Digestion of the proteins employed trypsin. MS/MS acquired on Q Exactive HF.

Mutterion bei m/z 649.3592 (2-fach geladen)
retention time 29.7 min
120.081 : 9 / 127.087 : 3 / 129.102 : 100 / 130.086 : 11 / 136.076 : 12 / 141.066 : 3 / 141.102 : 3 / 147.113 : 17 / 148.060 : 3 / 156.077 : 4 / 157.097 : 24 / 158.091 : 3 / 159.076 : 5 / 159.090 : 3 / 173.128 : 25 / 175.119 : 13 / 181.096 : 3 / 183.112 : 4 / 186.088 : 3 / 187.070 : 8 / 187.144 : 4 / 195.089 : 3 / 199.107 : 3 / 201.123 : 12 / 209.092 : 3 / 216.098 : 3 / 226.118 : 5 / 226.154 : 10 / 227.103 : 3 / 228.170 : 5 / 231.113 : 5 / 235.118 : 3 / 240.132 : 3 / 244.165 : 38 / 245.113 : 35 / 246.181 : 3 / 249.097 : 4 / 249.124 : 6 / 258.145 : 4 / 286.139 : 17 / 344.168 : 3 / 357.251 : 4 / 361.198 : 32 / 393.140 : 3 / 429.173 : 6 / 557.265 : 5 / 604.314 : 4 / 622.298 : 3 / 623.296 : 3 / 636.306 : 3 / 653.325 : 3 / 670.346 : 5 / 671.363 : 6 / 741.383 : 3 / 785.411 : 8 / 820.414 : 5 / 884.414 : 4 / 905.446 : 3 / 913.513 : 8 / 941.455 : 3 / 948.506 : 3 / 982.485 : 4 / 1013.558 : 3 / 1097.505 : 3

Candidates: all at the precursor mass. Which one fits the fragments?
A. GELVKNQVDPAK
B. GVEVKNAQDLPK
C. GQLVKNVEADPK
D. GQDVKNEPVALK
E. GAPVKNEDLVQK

Best fit: B
Matched b and y ion counts: 2 for A, 9 for B, 3 for C, 2 for D and 2 for E.

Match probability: 99%
Identified fragments: 129.102 a2, 130.086 y1-17, 147.113 y1, 157.097 b2, 158.091 internal-NA-28, 186.088 internal-NA, 226.154 y2-18, 228.170 internal-VK, 244.165 y2, 258.145 a3, 286.139 b3, 357.251 y3, 429.173 internal-NAQD, 671.363 y6, 785.411 y7, 913.513 y8, 941.455 b9